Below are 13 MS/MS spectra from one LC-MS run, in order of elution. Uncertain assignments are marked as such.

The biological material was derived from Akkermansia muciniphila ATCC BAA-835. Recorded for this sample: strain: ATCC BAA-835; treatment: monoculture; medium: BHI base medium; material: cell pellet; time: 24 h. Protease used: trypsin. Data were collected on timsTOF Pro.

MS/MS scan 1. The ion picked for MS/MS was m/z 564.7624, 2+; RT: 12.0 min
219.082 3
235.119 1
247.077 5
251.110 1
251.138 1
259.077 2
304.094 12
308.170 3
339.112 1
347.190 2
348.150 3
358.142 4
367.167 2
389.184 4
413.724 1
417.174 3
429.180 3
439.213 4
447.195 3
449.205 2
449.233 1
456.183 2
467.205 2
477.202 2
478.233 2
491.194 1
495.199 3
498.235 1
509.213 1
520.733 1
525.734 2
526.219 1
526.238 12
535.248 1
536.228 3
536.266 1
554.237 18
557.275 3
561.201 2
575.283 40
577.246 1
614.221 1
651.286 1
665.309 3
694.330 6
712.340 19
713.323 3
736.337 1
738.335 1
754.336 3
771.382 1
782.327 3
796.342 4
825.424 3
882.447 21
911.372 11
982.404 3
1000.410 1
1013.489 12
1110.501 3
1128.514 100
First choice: DMGLHPMEAK
Confidence in the match: 99%
Calculated mass: 1127.5104 Da; Error: -0.1 ppm; Source protein: Tyrosine--tRNA ligase (Amuc_0140, B2ULU0); Protein positions: 268-277; Precursor neutral mass: 1127.510 Da
Peak labels:
y3 +EAK 347.19
y4 +M 478.23
y5 +P 575.28
y6 +H 712.34
y7 +L 825.42
y8 +G 882.45
y9 +M 1013.49
b2 +DM 247.08
b3 +G 304.09
b4 +L 417.17
b5 +H 554.24
b6 +P 651.29
b7 +M 782.33
b8 +E 911.37
b8(2+) 456.18
b9 +A 982.40
y5-H2O 557.28
y6-H2O 694.33
y9-H2O(2+) 498.24
b5-H2O 536.23
a2 219.08
a4 389.18
a5 526.24
a7 754.34
parent 1128.51
internal-HP 235.12
internal-GLH 308.17
internal-PME 358.14
internal-PMEA 429.18
internal-MGLH 439.21
internal-HPME 495.20

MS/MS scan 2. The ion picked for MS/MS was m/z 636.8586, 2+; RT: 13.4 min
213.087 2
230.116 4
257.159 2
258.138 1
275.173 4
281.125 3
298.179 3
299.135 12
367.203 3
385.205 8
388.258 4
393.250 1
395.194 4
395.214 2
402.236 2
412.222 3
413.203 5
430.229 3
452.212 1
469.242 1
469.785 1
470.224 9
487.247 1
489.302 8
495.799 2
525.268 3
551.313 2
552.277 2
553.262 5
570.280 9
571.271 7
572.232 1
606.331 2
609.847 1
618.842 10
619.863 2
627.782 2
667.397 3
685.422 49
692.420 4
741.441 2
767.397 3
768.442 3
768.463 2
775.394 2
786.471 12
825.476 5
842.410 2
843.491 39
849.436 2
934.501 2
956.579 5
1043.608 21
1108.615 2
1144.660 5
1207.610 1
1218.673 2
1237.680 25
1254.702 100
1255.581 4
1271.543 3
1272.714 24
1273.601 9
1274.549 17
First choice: QTSIGTPVTIQK
Confidence in the match: 99%
Calculated mass: 1271.7085 Da; Error: -4.6 ppm; Source protein: ErfK/YbiS/YcfS/YnhG family protein (Amuc_0820, B2UQB8); Protein positions: 208-219; Precursor neutral mass: 1271.703 Da
Peak labels:
y2 +QK 275.17
y3 +I 388.26
y4 +T 489.30
y6 +PV 685.42
y7 +T 786.47
y8 +G 843.49
y9 +I 956.58
y10 +S 1043.61
y11 +T 1144.66
b2 +QT 230.12
b4 +SI 430.23
b5 +G 487.25
y2-H2O 257.16
y7-H2O 768.46
y8-H2O 825.48
y9-H2O(2+) 469.79
b2-NH3 213.09
b3-H2O 299.14
b4-H2O 412.22
b4-NH3 413.20
b5-H2O 469.24
b5-NH3 470.22
b6-H2O 570.28
b6-NH3 571.27
b8-NH3 767.40
b11-H2O 1108.62
a4 402.24
parent 1272.71

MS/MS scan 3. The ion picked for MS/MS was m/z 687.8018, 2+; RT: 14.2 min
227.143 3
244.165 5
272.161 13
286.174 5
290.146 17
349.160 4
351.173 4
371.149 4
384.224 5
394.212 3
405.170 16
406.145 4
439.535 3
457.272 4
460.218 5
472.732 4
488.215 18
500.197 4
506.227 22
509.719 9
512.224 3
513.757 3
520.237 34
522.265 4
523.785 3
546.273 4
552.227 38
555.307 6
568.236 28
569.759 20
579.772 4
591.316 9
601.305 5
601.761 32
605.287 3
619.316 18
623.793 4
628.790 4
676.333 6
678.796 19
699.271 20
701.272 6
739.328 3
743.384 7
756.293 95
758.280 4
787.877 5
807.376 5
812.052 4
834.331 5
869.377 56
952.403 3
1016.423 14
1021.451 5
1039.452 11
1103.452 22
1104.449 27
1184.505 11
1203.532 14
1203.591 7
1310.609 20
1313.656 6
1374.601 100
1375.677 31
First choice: TAVSM(ox)LGMYDDR
Confidence in the match: 99%
Calculated mass: 1373.5955 Da; Error: -4.7 ppm; Source protein: Citrate synthase (Amuc_1572, B2ULK6); Protein positions: 106-117; Precursor neutral mass: 1373.589 Da
Peak labels:
y2 +DR 290.15
y3 +D 405.17
y4 +Y 568.24
y5 +M 699.27
y6 +G 756.29
y7 +L 869.38
y8 +M(ox) 1016.42
y9 +S 1103.45
y9(2+) 552.23
y10(2+) +V 601.76
b3 +TAV 272.16
b5 +SM(ox) 506.23
b6 +L 619.32
b7 +G 676.33
b8 +M 807.38
y8-NH3(2+) 500.20
y9-CH4SO 1039.45
y10-H2O 1184.51
y10-CH4SO(2+) 569.76
b5-H2O 488.22
b6-H2O 601.31
a3 244.17
a6 591.32
parent-H2O(2+) 678.80
parent 1374.60
y9 13C 1104.45

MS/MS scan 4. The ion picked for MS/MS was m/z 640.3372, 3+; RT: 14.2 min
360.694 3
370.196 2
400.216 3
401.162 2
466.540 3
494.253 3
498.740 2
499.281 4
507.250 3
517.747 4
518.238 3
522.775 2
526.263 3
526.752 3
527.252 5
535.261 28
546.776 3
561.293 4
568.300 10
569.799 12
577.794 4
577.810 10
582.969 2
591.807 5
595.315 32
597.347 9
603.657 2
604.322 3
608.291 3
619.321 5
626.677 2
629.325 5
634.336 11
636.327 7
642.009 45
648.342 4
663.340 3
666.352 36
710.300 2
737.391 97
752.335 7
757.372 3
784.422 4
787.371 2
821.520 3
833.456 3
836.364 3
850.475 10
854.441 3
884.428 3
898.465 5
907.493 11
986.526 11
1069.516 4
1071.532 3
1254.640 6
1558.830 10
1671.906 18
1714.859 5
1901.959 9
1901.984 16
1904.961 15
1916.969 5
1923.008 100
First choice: VGKVDVDANNGLAATYGVR
Confidence in the match: 90%
Calculated mass: 1917.9908 Da; Error: -0.6 ppm; Source protein: Thioredoxin (Amuc_0691, B2UPZ3); Protein positions: 53-71; Precursor neutral mass: 1917.990 Da
Peak labels:
y5 595.32
y6 +A 666.35
y7 +A 737.39
y8 +L 850.48
y9 +G 907.49
y11(2+) +NN 568.30
b5 499.28
b8 +VDA 784.42
b9 +N 898.47
b11 +NG 1069.52
b11(2+) 535.26
b12(2+) +L 591.81
y6-H2O 648.34
y7-NH3(2+) 360.69
y8-NH3 833.46
b11-H2O(2+) 526.26
b11-NH3(2+) 526.75
parent-H2O(3+) 634.34
internal-GKVD 400.22
internal-DVDA 401.16

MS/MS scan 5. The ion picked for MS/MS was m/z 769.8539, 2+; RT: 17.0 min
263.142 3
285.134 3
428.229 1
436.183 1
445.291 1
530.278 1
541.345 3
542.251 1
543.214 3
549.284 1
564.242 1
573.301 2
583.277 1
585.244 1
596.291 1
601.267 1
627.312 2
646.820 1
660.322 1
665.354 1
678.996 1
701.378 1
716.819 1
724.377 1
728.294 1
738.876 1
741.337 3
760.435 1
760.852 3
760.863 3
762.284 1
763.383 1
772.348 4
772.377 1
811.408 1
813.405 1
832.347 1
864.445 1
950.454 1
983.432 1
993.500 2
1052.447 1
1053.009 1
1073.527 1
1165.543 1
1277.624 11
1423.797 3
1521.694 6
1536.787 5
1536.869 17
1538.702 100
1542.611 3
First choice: HFEENASPASFFR
Confidence in the match: 90%
Calculated mass: 1537.6950 Da; Error: -1.1 ppm; Source protein: Glycosyl transferase family 2 (Amuc_0757, B2UQ58); Protein positions: 140-152; Precursor neutral mass: 1537.693 Da
Peak labels:
y5 627.31
y6 +P 724.38
y7 +S 811.41
b2 +HF 285.13
b4 +EE 543.21
b6 +NA 728.29
b9 +SPA 983.43
y8-H2O 864.45
b10-H2O 1052.45
parent-H2O(2+) 760.85
parent 1538.70

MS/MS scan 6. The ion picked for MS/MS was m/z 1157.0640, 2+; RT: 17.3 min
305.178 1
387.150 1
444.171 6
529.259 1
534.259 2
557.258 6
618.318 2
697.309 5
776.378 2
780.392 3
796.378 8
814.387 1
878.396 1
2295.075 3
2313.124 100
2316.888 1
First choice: VTGTGNIHSIAC(cam)PALTDASNWK
Confidence in the match: 60%
Precursor neutral mass: 2312.113 Da
Peak labels:
y4 534.26
b8 780.39
parent 2313.12

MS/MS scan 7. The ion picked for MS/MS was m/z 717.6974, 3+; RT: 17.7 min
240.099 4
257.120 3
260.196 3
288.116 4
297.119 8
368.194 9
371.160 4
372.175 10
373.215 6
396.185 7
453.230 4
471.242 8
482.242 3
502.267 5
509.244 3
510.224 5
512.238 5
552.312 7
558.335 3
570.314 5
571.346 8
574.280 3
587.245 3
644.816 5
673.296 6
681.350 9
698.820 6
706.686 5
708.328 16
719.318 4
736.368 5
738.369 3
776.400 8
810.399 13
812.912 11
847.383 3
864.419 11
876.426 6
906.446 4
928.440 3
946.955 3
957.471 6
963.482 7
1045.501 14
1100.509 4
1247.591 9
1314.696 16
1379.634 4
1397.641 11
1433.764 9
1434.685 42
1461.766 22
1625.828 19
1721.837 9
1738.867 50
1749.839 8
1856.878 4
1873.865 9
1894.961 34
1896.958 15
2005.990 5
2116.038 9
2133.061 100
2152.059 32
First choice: QQGVNYFDTSGNRIPVDLK
Confidence in the match: 90%
Calculated mass: 2150.0756 Da; Error: -2.4 ppm; Source protein: Sodium ion-translocating decarboxylase, beta subunit (Amuc_0204, B2UM99); Protein positions: 198-216; Precursor neutral mass: 2150.070 Da
Peak labels:
y2 +LK 260.20
y5 +PVD 571.35
y12 1314.70
y13 +F 1461.77
y14(2+) +Y 812.91
y15 +N 1738.87
y17 +GV 1894.96
y15-NH3 1721.84
y18-NH3 2005.99
b2-NH3 240.10
b3-NH3 297.12
b4-NH3 396.19
b5-H2O 509.24
b5-NH3 510.22
b6-NH3 673.30
b17-H2O 1873.87

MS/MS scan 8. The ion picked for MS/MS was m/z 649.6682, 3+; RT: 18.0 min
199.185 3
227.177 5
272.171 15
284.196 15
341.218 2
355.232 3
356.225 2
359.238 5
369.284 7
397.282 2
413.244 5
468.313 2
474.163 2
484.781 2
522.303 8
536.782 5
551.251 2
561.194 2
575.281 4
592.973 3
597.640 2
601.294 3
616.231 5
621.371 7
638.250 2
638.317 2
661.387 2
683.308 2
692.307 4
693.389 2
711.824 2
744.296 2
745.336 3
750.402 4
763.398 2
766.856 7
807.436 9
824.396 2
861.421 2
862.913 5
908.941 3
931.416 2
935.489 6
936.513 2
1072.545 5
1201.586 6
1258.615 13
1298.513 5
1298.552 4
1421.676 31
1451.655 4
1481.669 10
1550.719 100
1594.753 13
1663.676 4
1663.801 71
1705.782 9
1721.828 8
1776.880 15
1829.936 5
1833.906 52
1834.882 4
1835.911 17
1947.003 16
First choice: LGLIEYGEHQGEVYIAR
Confidence in the match: 99%
Calculated mass: 1945.9898 Da; Error: -3.6 ppm; Source protein: ATP-dependent zinc metalloprotease FtsH (ftsH, B2UMY1); Protein positions: 652-668; Precursor neutral mass: 1945.983 Da
Peak labels:
y3 +IAR 359.24
y4 +Y 522.30
y5 +V 621.37
y6 +E 750.40
y7 +G 807.44
y8 +Q 935.49
y9 +H 1072.55
y9(2+) 536.78
y10 +E 1201.59
y10(2+) 601.29
y11 +G 1258.62
y12 +Y 1421.68
y13 +E 1550.72
y14 +I 1663.80
y15 +L 1776.88
y16 +G 1833.91
b3 +LGL 284.20
b4 +I 397.28
y13-H2O(2+) 766.86
y16-NH3(2+) 908.94
a4 369.28

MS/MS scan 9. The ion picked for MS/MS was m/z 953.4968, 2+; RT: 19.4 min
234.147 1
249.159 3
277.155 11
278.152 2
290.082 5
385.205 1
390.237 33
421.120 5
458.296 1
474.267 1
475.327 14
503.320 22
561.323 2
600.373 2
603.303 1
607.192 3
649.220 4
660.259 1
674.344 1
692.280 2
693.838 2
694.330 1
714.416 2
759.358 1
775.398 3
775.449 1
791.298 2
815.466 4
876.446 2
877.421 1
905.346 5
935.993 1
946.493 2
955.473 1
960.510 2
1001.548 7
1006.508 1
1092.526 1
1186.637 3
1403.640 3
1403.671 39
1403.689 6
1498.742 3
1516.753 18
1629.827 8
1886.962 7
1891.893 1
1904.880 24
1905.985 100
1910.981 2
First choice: YLLLPNTSGATTAEEAVR
Confidence in the match: 65%
Not ruled out: YLILPNTSGATTAEEAVR, probability 30%
I/L variants: identical fragment masses.
Precursor neutral mass: 1904.979 Da
Peak labels (best match):
y4 474.27
y5 +E 603.30
y6 +A 674.34
y7 +T 775.40
y8 +T 876.45
y14 1403.67
y15 +L 1516.75
y16 +L 1629.83
b2 +YL 277.16
b3 +L 390.24
b4 +L 503.32
b5 +P 600.37
b6 +N 714.42
b7 +T 815.47
y15-H2O 1498.74
a2 249.16
a4 475.33
parent 1905.99
Probable second peptide in the scan: C(cam)EMLDAANPETIDLVSK (2+), giving b2 290.08, b3 421.12, y5 561.32, y7 775.45, b7 791.30, b8 905.35, y9 1001.55

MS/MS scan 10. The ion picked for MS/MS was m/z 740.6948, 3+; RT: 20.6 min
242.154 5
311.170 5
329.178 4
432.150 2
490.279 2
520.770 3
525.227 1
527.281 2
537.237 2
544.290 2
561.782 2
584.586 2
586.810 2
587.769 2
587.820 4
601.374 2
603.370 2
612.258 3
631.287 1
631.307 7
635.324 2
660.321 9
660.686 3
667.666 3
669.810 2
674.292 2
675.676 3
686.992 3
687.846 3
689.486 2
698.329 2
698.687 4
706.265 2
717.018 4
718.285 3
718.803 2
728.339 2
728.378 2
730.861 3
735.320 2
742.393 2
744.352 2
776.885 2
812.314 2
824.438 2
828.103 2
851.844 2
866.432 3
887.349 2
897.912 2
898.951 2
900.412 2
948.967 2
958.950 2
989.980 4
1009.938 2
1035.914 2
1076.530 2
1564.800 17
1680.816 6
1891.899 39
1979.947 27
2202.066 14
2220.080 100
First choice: AGLSPDDGPTHHGLFDIAMIR
Confidence in the match: 90%
Calculated mass: 2219.0793 Da; Error: -7.5 ppm; Source protein: 1-deoxy-D-xylulose-5-phosphate synthase (dxs, B2UMV1); Protein positions: 422-442; Precursor neutral mass: 2219.063 Da
Peak labels:
y4 490.28
y5 +I 603.37
y10(2+) 586.81
y14 1564.80
y17 +PDD 1891.90
y18(2+) +S 989.98
y18(3+) 660.32
y20(3+) +GL 717.02
b3 +AGL 242.15
b4 +S 329.18
b4-H2O 311.17
parent 2220.08

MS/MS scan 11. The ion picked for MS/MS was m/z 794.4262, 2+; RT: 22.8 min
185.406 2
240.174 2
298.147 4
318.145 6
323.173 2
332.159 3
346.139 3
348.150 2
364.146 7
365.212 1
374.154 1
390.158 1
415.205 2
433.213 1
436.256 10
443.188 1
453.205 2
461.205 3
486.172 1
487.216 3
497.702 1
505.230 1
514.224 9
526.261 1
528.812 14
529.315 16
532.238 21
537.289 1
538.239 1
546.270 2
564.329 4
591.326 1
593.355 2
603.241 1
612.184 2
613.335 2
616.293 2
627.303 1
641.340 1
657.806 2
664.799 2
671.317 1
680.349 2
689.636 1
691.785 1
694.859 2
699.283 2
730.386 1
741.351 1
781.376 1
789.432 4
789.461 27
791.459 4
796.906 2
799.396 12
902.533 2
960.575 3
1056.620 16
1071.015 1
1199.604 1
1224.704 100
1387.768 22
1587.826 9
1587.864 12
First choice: EAYPAPGIPVIFSAR
Confidence in the match: 90%
Calculated mass: 1586.8457 Da; Error: -4.9 ppm; Source protein: GTPase Der (der, B2UMV5); Protein positions: 444-458; Precursor neutral mass: 1586.838 Da
Peak labels:
y7 789.46
y8 +I 902.53
y10 +PG 1056.62
y10(2+) 528.81
y11(2+) +A 564.33
y12 +P 1224.70
y13 +Y 1387.77
b3 +EAY 364.15
b4 +P 461.21
b5 +A 532.24
b8 +PGI 799.40
b3-H2O 346.14
b4-H2O 443.19
b5-H2O 514.22
b8-H2O 781.38
internal-PAPG 323.17
internal-AYP 332.16
internal-PAPGI 436.26
y10(2+) 13C 529.32

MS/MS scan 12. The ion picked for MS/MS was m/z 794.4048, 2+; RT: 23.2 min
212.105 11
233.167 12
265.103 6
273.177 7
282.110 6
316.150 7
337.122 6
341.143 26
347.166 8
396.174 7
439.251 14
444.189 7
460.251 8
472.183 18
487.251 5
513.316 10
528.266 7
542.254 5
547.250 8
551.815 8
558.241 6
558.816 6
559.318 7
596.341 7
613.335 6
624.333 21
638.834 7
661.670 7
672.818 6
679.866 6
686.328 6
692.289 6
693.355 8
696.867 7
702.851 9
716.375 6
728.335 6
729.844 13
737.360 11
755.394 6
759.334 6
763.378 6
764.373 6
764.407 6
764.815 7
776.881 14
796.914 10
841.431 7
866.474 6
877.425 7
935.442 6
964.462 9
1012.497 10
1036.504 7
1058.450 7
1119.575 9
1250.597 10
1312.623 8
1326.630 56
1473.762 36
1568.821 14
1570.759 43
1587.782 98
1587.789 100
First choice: NPEMPFVM(ox)IQLPR
Confidence in the match: 90%
Calculated mass: 1586.7949 Da; Error: +0.1 ppm; Source protein: Sialate O-acetylesterase domain-containing protein (Amuc_0454, B2UNI0); Protein positions: 323-335; Precursor neutral mass: 1586.795 Da
Peak labels:
y4 513.32
y9(2+) 558.82
y10(2+) +M 624.33
y12 +PE 1473.76
b2 +NP 212.11
b3 +E 341.14
b4 +M 472.18
b9-NH3 1058.45
a4 444.19
y9(2+) 13C 559.32

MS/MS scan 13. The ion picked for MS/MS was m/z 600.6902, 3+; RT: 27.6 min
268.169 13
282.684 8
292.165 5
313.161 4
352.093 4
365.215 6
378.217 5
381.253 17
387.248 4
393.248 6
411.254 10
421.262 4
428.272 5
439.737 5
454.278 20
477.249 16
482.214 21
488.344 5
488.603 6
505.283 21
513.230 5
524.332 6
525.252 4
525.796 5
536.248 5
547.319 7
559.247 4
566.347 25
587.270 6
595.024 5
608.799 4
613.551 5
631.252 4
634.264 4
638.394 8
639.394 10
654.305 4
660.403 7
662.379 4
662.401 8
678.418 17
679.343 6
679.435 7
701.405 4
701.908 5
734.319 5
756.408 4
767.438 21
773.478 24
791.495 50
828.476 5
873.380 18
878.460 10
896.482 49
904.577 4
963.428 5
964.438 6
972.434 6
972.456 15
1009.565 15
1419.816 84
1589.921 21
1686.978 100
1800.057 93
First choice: LPGIPLSILEEAIHVAK
Confidence in the match: 99%
Calculated mass: 1799.0557 Da; Error: -3.8 ppm; Source protein: Polyribonucleotide nucleotidyltransferase (pnp, B2UNA9); Protein positions: 518-534; Precursor neutral mass: 1799.049 Da
Peak labels:
y4 454.28
y6 +AI 638.39
y7 +E 767.44
y8 +E 896.48
y9 +L 1009.57
y9(2+) 505.28
y13 1419.82
y15 +GI 1589.92
y16 +P 1686.98
b3 +LPG 268.17
b4 +I 381.25
b7 +PLS 678.42
b8 +I 791.50
b9 +L 904.58
y8-H2O 878.46
y8-H2O(2+) 439.74
y13-H2O(2+) 701.41
y13-NH3(2+) 701.91
b7-H2O 660.40
b8-H2O 773.48
parent-NH3(3+) 595.02
parent 1800.06
internal-PGIP 365.22